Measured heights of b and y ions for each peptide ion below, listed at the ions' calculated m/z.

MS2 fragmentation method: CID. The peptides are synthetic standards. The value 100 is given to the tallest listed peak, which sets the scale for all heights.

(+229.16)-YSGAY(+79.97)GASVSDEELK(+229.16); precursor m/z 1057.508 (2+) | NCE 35
-----
376.276	28 y1
393.234	23 b1
480.266	19 b2
489.360	28 y2
537.287	11 b3
568.306	4 y8 2+
608.324	19 b4
618.402	20 y3
747.445	100 y4
753.850	3 y11 2+
851.354	17 b5
861.395	1 y14 2+
862.472	15 y5
908.375	13 b6
949.504	56 y6
979.412	46 b7
1048.572	48 y7
1066.444	2 b8
1135.604	33 y8
1165.513	7 b9
1206.641	10 y9
1252.545	3 b10
1263.663	27 y10
1367.572	68 b11
1496.614	11 b12
1506.693	10 y11
1577.730	8 y12
1625.657	16 b13
1634.751	19 y13
1721.783	21 y14
1738.741	16 b14
-----

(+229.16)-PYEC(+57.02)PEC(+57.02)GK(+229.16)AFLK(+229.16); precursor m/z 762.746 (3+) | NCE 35
-----
376.276	18 y1
489.360	10 y2
490.286	11 b2
532.865	4 y5 2+
561.376	10 y6 2+
619.329	24 b3
636.428	17 y3
641.391	29 y7 2+
705.913	6 y8 2+
707.465	12 y4
754.439	24 y9 2+
779.360	12 b4
790.386	17 b9 2+
825.905	19 b10 2+
834.454	42 y10 2+
899.439	26 b11 2+
955.981	21 b12 2+
980.507	14 y12 2+
1005.455	14 b6
1064.723	100 y5
1121.745	4 y6
1281.775	3 y7
1507.871	6 y9
-----

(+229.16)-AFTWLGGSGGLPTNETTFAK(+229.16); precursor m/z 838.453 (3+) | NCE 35
-----
301.207	1 b1
376.276	26 y1
447.313	42 y2
448.276	11 b2
549.323	6 b3
594.381	28 y3
619.335	100 y9 2+
675.877	6 y10 2+
695.429	18 y4
704.388	5 y11 2+
732.898	7 y12 2+
735.403	12 b4
776.414	3 y13 2+
796.477	19 y5
804.925	5 y14 2+
848.487	22 b5
889.978	3 y16 2+
905.508	7 b6
925.519	7 y6
962.530	7 b7
983.018	1 y17 2+
1033.541	13 y18 2+
1039.562	4 y7
1049.562	6 b8
1106.583	4 b9
1107.076	2 y19 2+
1140.610	2 y8
1163.605	22 b10
1237.663	71 y9
1276.689	63 b11
1474.789	1 b13
-----

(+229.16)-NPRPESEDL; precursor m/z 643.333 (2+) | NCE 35
-----
344.213	6 b1
412.235	9 b5 2+
441.266	2 b2
455.751	2 b6 2+
520.272	13 b7 2+
577.786	100 b8 2+
592.246	3 y5
597.367	8 b3
689.299	3 y6
942.453	8 y8
1039.537	1 b7
-----

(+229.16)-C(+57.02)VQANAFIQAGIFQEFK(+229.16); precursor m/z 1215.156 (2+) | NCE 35
-----
376.276	13 y1
390.201	20 b1
489.269	19 b2
523.344	32 y2
617.328	43 b3
652.387	24 y3
688.365	39 b4
705.403	4 y10 2+
778.937	1 y11 2+
780.445	24 y4
802.408	55 b5
814.456	1 y12 2+
871.477	2 y13 2+
873.445	71 b6
927.514	69 y5
1020.513	91 b7
1040.598	17 y6
1097.619	83 y7
1133.598	100 b8
1168.656	89 y8
1261.656	57 b9
1296.715	79 y9
1332.693	63 b10
1389.715	15 b11
1409.799	57 y10
1502.799	38 b12
1556.867	48 y11
1627.905	33 y12
1649.867	18 b13
1741.948	35 y13
1777.926	8 b14
1812.985	22 y14
1906.968	9 b15
1941.043	11 y15
-----